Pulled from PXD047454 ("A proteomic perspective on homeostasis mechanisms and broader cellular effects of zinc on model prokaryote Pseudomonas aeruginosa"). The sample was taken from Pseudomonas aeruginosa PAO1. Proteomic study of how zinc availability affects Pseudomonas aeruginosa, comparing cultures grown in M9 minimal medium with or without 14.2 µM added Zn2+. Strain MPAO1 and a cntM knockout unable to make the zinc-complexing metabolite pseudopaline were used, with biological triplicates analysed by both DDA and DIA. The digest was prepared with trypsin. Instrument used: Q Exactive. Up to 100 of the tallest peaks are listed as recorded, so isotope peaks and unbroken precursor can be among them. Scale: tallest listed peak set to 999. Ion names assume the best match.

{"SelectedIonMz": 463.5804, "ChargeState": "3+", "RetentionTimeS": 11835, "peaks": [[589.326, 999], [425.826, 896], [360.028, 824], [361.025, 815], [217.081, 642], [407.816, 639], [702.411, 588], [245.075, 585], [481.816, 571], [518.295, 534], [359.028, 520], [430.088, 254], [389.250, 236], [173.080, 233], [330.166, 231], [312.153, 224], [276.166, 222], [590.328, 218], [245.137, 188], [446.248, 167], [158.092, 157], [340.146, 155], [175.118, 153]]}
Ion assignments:
| m/z | ion |
|---|---|
| 175.118 | y1 +R |
| 276.166 | y2 +T |
| 389.250 | y3 +I |
| 518.295 | y4 +E |
| 589.326 | y5 +A |
| 702.411 | y6 +L |
| 245.075 | b2 +DE |
| 158.092 | y1-NH3 |
| 340.146 | b3-H2O |
| 217.081 | a2 |
| 330.166 | a3 |
| 590.328 | y5 isotope |
Best match: DEIDTILAEITR, 99%
Theoretical neutral mass: 1387.7195 Da
Error: -0.1 ppm
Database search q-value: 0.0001
Organism: Pseudomonas aeruginosa
Precursor neutral mass: 1387.719 Da